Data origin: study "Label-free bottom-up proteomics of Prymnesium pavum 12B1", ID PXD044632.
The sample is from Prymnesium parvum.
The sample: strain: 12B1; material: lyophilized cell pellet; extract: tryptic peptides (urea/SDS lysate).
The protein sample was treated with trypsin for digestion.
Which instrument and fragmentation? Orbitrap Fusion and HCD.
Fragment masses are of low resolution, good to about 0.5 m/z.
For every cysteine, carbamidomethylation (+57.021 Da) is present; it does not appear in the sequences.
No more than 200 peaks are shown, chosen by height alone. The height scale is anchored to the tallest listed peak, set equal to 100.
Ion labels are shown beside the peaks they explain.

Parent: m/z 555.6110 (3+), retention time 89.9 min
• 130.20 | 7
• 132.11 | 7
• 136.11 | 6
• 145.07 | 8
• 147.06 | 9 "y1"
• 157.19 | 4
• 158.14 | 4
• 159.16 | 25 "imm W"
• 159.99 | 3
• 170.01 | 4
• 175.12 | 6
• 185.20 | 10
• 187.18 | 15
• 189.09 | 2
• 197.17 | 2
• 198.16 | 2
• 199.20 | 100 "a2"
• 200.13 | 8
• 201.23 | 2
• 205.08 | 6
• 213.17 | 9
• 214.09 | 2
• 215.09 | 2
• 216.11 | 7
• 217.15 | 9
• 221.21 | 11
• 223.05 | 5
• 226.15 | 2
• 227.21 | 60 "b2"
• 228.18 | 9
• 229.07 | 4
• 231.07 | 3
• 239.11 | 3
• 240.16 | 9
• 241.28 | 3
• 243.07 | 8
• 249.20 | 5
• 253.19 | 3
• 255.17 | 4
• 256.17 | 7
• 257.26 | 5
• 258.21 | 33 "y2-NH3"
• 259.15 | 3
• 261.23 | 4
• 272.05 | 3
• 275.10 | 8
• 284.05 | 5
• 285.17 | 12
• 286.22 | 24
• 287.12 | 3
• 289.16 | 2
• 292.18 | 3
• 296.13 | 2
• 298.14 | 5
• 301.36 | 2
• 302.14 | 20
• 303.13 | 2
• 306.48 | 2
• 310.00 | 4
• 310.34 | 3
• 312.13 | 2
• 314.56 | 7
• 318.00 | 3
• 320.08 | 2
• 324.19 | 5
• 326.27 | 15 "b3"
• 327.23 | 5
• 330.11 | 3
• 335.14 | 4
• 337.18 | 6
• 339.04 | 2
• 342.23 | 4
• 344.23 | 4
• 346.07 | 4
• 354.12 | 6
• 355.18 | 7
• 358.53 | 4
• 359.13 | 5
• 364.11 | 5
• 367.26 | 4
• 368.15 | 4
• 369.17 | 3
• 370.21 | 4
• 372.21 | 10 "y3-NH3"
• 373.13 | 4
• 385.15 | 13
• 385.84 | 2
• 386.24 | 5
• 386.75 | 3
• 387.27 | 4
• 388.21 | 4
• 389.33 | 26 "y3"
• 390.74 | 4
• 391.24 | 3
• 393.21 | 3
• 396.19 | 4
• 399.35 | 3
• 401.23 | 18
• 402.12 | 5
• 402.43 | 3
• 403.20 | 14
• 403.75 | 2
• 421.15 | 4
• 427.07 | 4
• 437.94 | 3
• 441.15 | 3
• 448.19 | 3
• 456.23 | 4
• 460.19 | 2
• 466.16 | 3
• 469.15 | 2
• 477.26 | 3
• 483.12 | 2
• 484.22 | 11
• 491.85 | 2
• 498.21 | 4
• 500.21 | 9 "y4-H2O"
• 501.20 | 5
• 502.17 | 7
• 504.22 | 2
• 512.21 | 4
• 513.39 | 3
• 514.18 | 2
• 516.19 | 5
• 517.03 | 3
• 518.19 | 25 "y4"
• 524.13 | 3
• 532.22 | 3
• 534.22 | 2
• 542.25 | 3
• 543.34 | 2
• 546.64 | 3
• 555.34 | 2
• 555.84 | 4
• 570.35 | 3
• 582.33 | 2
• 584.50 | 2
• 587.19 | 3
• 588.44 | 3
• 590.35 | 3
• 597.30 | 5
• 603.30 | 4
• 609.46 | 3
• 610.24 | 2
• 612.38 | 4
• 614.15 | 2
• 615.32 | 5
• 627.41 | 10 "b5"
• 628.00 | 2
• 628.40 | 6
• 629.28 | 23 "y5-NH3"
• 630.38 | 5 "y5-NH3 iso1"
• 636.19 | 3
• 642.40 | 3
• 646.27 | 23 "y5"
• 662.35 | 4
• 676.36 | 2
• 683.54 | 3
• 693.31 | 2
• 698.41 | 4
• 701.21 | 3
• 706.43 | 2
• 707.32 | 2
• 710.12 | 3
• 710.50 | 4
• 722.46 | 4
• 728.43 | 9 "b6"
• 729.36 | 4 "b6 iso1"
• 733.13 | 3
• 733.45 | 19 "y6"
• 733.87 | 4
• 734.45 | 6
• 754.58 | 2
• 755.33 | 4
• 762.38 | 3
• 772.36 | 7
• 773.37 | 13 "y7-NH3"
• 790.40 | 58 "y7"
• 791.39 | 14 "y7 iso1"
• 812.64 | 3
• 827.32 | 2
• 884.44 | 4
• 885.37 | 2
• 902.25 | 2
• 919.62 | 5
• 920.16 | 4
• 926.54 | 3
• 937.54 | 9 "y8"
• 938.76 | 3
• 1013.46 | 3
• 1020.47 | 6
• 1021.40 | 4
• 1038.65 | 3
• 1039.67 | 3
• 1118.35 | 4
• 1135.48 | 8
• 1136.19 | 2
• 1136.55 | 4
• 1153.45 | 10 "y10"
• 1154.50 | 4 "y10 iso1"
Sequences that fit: {"IIVWDTFGSQENQK": "99%"}
Molecular formula: C75H113N19O24; Calculated monoisotopic mass: 1663.8206 Da; Share of listed intensity explained: 39%; Protein match: Coronin (AB1Y20_001373, A0AB34KBU8); Protein's organism: Prymnesium parvum; Measured neutral mass: 1663.811 Da; Residues the ladder does not order: N12-Q13